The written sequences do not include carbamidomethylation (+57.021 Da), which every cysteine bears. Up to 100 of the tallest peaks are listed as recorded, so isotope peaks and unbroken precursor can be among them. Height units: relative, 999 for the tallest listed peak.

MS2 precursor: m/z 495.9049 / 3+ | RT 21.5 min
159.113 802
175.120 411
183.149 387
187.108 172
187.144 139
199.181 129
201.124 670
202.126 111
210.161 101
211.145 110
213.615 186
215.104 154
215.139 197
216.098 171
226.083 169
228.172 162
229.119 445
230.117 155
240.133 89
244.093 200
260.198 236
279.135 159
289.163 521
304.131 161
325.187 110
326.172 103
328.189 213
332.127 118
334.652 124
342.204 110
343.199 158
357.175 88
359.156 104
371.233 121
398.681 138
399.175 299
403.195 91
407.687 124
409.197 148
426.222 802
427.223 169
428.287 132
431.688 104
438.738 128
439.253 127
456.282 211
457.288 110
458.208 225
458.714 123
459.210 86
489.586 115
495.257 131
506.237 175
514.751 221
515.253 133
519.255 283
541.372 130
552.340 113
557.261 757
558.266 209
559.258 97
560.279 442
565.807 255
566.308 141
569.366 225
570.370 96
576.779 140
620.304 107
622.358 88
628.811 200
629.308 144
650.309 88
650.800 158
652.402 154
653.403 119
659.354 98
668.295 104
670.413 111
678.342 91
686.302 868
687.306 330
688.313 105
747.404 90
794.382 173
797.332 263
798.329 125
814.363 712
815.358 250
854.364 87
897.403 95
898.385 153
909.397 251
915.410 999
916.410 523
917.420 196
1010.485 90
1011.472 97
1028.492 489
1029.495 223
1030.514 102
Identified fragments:
175.120  y1
519.255  y4
794.382  y6
909.397  y7
576.779  y9^2
650.309  y10^2
187.108  b2
560.279  b5-NH3
159.113  a2
Leading candidate: SVFDKDFQESQR, 0.90
Modified residues: none | Matched intensity: 13% | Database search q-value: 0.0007 | Neutral mass: 1484.693 Da | Order not shown by the fragments: S1-V2, D4-K5, F7-Q8, E9-Q11
Likely also present: KVDILTQEMHNR (3+), giving b2 228.172, y2 289.163, b3 343.199, y3 426.222, b4 456.282, y4 557.261, b5 569.366, b6 670.413, y5 686.302, y6 814.363, y7 915.410, y8 1028.492

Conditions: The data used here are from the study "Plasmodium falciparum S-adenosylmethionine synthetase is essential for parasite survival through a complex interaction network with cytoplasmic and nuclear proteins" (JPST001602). The sample: organism: Plasmodium falciparum; strain: NF54; extract: streptavidin pull-down of biotinylated proteins; method: nanoLC-MS/MS Orbitrap Exploris 480 DDA positive mode. Digested with trypsin. Fragmentation was done with HCD.